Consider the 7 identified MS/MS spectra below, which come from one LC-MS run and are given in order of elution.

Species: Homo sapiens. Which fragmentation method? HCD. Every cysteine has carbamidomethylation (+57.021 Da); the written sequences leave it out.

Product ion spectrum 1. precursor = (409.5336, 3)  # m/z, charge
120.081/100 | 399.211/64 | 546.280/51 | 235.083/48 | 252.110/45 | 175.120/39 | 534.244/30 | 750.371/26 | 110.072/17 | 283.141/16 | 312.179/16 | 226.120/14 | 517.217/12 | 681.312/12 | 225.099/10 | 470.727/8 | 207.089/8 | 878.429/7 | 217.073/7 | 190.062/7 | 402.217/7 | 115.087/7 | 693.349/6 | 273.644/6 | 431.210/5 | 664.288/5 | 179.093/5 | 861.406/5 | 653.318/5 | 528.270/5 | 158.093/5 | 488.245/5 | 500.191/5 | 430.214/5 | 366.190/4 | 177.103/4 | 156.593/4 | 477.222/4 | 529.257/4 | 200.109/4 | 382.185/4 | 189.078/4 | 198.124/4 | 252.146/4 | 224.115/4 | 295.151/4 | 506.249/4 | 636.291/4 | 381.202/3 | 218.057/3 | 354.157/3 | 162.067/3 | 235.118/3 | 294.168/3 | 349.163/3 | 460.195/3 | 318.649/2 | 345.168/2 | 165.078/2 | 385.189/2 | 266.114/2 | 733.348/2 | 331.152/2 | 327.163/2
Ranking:
#1 NHPQGFFSHR - confident, 99%
Mods: none | Formula: C55H75N19O14 | Protein match: THO complex subunit 5 (THOC5, Q13769) | Order not fixed by the main ion series: N1-H2
Peak labels: 110.072 (immonium H), 120.081 (immonium F), 156.593 (y2++), 158.093 (y1-NH3), 175.120 (y1), 198.124 (int(PQ-CO)), 200.109 (y3++), 207.089 (int(SH-H2O)), 224.115 (a2), 225.099 (int(SH)), 226.120 (int(PQ)), 235.083 (b2-NH3), 235.118 (int(HP)), 252.110 (b2), 273.644 (y4++), 283.141 (int(PQG)), 294.168 (y2-H2O), 295.151 (y2-NH3), 312.179 (y2), 331.152 (b3-H2O), 349.163 (b3), 381.202 (y3-H2O), 382.185 (y3-NH3), 399.211 (y3), 460.195 (b4-NH3), 477.222 (b4), 488.245 (y8++), 506.249 (a5), 517.217 (b5-NH3), 528.270 (y4-H2O), 529.257 (y4-NH3), 534.244 (b5), 546.280 (y4), 653.318 (a6), 664.288 (b6-NH3), 681.312 (b6), 693.349 (y5), 733.348 (y6-NH3), 750.371 (y6), 861.406 (y7-NH3), 878.429 (y7)

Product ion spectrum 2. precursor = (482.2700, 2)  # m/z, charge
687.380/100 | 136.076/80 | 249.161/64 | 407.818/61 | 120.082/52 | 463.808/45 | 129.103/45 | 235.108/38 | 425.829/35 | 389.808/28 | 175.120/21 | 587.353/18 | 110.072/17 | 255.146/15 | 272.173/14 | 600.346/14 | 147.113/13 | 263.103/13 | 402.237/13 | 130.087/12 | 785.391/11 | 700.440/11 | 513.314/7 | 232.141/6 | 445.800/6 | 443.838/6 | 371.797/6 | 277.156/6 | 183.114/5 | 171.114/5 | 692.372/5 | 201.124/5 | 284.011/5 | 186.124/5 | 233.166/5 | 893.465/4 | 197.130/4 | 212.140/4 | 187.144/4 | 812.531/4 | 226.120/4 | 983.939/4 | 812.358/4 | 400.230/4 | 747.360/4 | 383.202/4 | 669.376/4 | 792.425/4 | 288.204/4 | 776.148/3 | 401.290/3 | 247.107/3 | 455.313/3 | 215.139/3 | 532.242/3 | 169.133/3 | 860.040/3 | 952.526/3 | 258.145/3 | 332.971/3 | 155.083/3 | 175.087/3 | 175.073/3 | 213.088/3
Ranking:
#1 YLSSLQPR - confident, 99%
Mods: none | Formula: C43H70N12O13 | Protein match: THO complex subunit 5 (THOC5, Q13769) | Order not fixed by the main ion series: Y1-L2
Peak labels: 136.076 (immonium Y), 175.120 (y1), 249.161 (a2), 255.146 (y2-NH3), 272.173 (y2), 277.156 (b2), 383.202 (y3-NH3), 400.230 (y3), 513.314 (y4), 600.346 (y5), 669.376 (y6-H2O), 687.380 (y6), 692.372 (b6)

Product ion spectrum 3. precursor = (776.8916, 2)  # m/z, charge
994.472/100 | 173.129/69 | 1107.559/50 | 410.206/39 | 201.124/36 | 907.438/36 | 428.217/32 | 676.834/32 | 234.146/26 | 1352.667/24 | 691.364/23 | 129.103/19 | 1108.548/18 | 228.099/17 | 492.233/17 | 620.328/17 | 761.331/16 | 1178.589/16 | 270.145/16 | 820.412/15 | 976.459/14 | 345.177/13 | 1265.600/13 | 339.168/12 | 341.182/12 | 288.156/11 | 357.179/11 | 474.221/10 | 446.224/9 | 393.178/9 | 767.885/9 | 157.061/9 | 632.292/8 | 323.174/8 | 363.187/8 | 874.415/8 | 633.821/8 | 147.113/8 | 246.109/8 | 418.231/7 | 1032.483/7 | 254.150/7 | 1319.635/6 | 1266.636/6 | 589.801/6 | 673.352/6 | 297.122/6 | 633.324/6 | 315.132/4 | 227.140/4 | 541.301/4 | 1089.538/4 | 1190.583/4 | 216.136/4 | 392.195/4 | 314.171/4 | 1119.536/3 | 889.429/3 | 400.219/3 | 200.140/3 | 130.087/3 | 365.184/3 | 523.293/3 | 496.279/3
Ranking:
#1 SLSSALSSEAKEESK - confident, 99%
Mods: none | Formula: C63H109N17O28 | Protein match: THO complex subunit 6 (THOC6, Q86W42) | Order not fixed by the main ion series: S1-L2
Peak labels: 129.103 (y1-H2O), 130.087 (y1-NH3), 147.113 (y1), 173.129 (a2), 200.140 (int(AK)), 201.124 (b2), 216.136 (y2-H2O), 228.099 (int(SSA-H2O)), 234.146 (y2), 246.109 (int(SSA)), 270.145 (b3-H2O), 288.156 (b3), 345.177 (y3-H2O), 357.179 (b4-H2O), 363.187 (y3), 418.231 (a5), 428.217 (b5-H2O), 446.224 (b5), 474.221 (y4-H2O), 492.233 (y4), 541.301 (b6-H2O), 589.801 (y11++), 620.328 (y5), 633.324 (y12++), 633.821 (y12++ 13C), 673.352 (y6-H2O), 676.834 (y13++), 691.364 (y6), 767.885 (p-H2O++), 820.412 (y7), 889.429 (y8-H2O), 907.438 (y8), 976.459 (y9-H2O), 994.472 (y9), 1089.538 (y10-H2O), 1107.559 (y10), 1178.589 (y11), 1190.583 (b12), 1319.635 (b13), 1352.667 (y13)

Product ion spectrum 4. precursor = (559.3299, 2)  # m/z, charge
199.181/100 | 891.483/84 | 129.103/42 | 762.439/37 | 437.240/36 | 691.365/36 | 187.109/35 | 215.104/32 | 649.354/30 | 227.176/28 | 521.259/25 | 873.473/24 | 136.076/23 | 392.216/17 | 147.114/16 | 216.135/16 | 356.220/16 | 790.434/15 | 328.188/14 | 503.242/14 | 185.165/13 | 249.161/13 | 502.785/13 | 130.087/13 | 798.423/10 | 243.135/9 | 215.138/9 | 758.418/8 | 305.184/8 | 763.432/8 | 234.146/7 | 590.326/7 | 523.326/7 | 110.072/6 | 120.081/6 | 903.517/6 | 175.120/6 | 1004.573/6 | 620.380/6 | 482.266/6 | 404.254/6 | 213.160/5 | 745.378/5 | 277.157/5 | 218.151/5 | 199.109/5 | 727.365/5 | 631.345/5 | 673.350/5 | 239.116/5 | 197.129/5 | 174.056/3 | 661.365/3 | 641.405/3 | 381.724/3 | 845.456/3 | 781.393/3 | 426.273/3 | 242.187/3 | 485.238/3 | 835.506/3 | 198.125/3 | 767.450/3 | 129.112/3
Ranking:
#1 LIELKESSAK - confident, 99%
Mods: none | Formula: C49H88N12O17 | Protein match: THO complex subunit 2 (THOC2, Q8NI27) | Order not fixed by the main ion series: none
Peak labels: 129.103 (y1-H2O), 130.087 (y1-NH3), 147.114 (y1), 199.181 (a2), 218.151 (y2), 227.176 (b2), 242.187 (int(LK)), 243.135 (int(IE)), 305.184 (y3), 356.220 (b3), 381.724 (y7++), 392.216 (y4), 437.240 (y8-H2O++), 502.785 (y9++), 521.259 (y5), 631.345 (y6-H2O), 649.354 (y6), 762.439 (y7), 873.473 (y8-H2O), 891.483 (y8), 1004.573 (y9)

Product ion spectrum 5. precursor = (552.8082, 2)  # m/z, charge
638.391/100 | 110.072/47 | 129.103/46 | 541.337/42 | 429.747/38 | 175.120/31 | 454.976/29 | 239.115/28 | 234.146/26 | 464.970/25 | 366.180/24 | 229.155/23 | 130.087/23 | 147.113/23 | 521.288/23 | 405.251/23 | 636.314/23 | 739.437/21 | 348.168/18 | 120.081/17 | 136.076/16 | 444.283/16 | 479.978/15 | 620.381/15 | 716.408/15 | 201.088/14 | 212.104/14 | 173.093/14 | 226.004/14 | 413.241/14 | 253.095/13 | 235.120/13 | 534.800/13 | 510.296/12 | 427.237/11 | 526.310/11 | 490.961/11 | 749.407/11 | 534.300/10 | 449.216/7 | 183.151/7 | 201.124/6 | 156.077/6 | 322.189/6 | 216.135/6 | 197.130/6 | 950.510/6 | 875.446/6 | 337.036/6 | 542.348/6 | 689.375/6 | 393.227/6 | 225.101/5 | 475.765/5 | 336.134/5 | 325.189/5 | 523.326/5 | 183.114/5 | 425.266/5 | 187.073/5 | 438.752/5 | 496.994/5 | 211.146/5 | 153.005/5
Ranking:
#1 IN[Deamidated]HTPPPLSK - confident, 99%
Mods: deamidation on N2 | Formula: C50H81N13O15 | Protein match: THO complex subunit 2 (THOC2, Q8NI27) | Order not fixed by the main ion series: I1-N2, P7-L8
Peak labels: 110.072 (immonium H), 129.103 (y1-H2O), 130.087 (y1-NH3), 147.113 (y1), 183.151 (int(PL-CO)), 201.124 (a2), 211.146 (int(PL)), 216.135 (y2-H2O), 225.101 (int(N[Deamidated]H-CO)), 234.146 (y2), 239.115 (int(HT)), 253.095 (int(N[Deamidated]H)), 348.168 (b3-H2O), 366.180 (b3), 405.251 (int(PPPL)), 427.237 (b8-H2O++), 429.747 (y8-H2O++), 438.752 (y8++), 444.283 (y4), 449.216 (b4-H2O), 523.326 (y5-H2O), 541.337 (y5), 620.381 (y6-H2O), 638.391 (y6), 739.437 (y7)

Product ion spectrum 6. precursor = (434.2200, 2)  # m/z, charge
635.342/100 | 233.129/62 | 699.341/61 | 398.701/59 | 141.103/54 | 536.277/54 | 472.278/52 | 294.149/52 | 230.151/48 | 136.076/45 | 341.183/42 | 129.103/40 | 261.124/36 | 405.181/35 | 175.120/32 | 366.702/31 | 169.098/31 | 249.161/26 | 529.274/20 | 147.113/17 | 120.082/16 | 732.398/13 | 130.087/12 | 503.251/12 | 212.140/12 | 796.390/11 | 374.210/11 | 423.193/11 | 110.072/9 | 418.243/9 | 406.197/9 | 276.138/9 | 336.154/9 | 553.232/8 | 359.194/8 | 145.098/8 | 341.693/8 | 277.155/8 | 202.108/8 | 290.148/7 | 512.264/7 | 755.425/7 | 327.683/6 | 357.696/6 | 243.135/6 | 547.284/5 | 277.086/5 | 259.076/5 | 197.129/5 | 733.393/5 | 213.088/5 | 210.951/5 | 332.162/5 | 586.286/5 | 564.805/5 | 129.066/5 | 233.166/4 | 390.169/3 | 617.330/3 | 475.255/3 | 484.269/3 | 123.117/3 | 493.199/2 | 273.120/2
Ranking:
#1 APYLEM[Oxidation]K - confident, 99%
Mods: oxidation on M6 | Formula: C39H62N8O12S | Protein match: THO complex subunit 1 (THOC1, Q96FV9) | Order not fixed by the main ion series: none
Peak labels: 129.103 (y1-H2O), 130.087 (y1-NH3), 136.076 (immonium Y), 141.103 (a2), 147.113 (y1), 169.098 (b2), 230.151 (y2-CH4SO), 276.138 (y2-H2O), 294.149 (y2), 332.162 (b3), 359.194 (y3-CH4SO), 366.702 (y6-CH4SO++), 374.210 (int(PYL)), 390.169 (int(LEM[Oxidation])), 398.701 (y6++), 405.181 (y3-H2O), 406.197 (int(YLE)), 423.193 (y3), 472.278 (y4-CH4SO), 503.251 (int(PYLE)), 536.277 (y4), 553.232 (int(YLEM[Oxidation])), 635.342 (y5-CH4SO), 699.341 (y5), 732.398 (y6-CH4SO), 796.390 (y6)

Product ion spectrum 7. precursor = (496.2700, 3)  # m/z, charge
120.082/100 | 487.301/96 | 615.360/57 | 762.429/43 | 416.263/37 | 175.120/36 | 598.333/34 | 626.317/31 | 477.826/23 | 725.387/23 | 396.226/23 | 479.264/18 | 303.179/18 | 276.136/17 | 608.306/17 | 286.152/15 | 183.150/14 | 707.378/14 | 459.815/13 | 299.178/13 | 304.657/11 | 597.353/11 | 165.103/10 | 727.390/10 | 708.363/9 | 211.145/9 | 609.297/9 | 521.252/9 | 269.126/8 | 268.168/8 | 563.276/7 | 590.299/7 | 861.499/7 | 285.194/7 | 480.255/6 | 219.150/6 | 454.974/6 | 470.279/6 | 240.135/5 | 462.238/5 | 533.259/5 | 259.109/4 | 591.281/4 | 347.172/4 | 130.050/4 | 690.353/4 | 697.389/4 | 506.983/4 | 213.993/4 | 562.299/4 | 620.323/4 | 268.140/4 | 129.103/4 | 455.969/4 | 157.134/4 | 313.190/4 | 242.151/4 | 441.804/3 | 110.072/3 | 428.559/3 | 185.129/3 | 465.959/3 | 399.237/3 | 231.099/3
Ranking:
#1 PLGQTEVFQALQR - fairly confident, 90%
Mods: none | Formula: C66H107N19O20 | Protein match: THO complex subunit 6 (THOC6, Q86W42) | Order not fixed by the main ion series: P1-L2, T5-E6
Peak labels: 120.082 (immonium F), 157.134 (int(AL-CO)), 175.120 (y1), 183.150 (a2), 185.129 (int(AL)), 211.145 (b2), 231.099 (int(TE)), 242.151 (int(LQ)), 268.168 (b3), 276.136 (int(FQ)), 286.152 (y2-NH3), 303.179 (y2), 313.190 (int(QAL)), 347.172 (int(FQA)), 396.226 (b4), 399.237 (y3-NH3), 416.263 (y3), 470.279 (y4-NH3), 479.264 (b5-H2O), 487.301 (y4), 598.333 (y5-NH3), 608.306 (b6-H2O), 609.297 (b6-NH3), 615.360 (y5), 626.317 (b6), 697.389 (a7), 707.378 (b7-H2O), 708.363 (b7-NH3), 725.387 (b7), 762.429 (y6), 861.499 (y7)